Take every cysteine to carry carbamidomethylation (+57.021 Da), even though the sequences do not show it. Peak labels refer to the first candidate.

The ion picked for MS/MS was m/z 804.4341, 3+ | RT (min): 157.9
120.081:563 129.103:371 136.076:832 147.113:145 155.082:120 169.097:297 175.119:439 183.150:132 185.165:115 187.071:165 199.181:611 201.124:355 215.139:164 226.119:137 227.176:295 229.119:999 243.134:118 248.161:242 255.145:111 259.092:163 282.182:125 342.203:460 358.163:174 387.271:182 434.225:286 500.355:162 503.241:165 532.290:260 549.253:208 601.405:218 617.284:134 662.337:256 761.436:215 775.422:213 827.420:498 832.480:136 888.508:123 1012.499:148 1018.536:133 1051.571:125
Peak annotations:
* 147.113 = y1
* 248.161 = y2
* 434.225 = y4
* 549.253 = y5
* 662.337 = y6
* 775.422 = y7
* 888.508 = y8
* 1051.571 = y9
* 229.119 = b2
* 342.203 = b3
* 129.103 = y1-H2O
* 201.124 = a2
* 169.097 = internal PA
* 187.071 = internal GE
* 199.181 = internal LL-CO
* 215.139 = internal LT
* 227.176 = internal LL
* 243.134 = internal EL
* 282.182 = internal LPA
* 136.076 = immonium Y
Likeliest peptide: VELLPALTDNYMYLIIDGETK
ID confidence: firm, 99%
Elemental formula: C110H175N23O35S; Mass error: +19.2 ppm; Bond coverage: 10 of 20; Species: Felis catus

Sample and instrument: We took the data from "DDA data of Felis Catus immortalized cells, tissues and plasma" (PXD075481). Species sampled: Felis catus. Recorded for this sample: material: brain tissue; health: healthy. The protease used was trypsin. Spectra from Q Exactive HF, fragmentation method HCD.